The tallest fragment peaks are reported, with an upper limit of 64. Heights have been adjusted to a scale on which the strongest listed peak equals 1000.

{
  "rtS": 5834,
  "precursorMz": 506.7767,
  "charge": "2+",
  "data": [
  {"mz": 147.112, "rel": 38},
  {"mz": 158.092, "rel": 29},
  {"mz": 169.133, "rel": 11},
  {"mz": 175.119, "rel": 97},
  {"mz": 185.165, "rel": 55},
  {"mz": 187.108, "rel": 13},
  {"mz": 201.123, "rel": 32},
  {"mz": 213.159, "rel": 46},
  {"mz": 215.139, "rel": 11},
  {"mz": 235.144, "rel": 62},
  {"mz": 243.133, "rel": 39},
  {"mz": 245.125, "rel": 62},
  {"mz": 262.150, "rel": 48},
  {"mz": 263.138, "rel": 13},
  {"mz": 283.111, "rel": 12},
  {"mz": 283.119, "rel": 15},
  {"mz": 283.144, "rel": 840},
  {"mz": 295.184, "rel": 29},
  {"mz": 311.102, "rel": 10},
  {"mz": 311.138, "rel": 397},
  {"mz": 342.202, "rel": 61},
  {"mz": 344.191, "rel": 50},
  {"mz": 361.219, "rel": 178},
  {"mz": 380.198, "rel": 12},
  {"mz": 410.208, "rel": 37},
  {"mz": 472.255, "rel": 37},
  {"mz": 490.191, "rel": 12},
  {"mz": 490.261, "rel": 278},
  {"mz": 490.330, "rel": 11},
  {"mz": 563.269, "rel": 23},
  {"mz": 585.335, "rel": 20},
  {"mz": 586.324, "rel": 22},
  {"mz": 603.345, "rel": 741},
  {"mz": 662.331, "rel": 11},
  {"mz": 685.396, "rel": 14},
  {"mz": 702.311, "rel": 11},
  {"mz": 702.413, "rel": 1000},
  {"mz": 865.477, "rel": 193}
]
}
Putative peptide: FYVLEVSR, 0.99
Mods: none; Chemical formula: C48H73N11O13; Error: -0.1 ppm
Fragment ions:
158.09	y1-NH3
175.12	y1
185.17	int(VL-CO)
187.11	int(VS)
213.16	int(VL)
215.14	int(LE-CO)
235.14	int(YV-CO)
243.13	int(LE)
245.13	y2-NH3
262.15	y2
263.14	int(YV)
283.14	a2
311.14	b2
342.20	int(VLE)
344.19	y3-NH3
361.22	y3
410.21	b3
472.26	y4-H2O
490.26	y4
585.34	y5-H2O
586.32	y5-NH3
603.35	y5
702.41	y6
865.48	y7

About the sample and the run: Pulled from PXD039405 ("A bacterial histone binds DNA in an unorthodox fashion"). Experimental condition: organism: Bdellovibrio bacteriovorus; material: cells; extract: whole cell extract; method: Q Exactive, HCD, 120 min gradient. Digestion of the proteins employed trypsin. Ion dissociation was performed by HCD.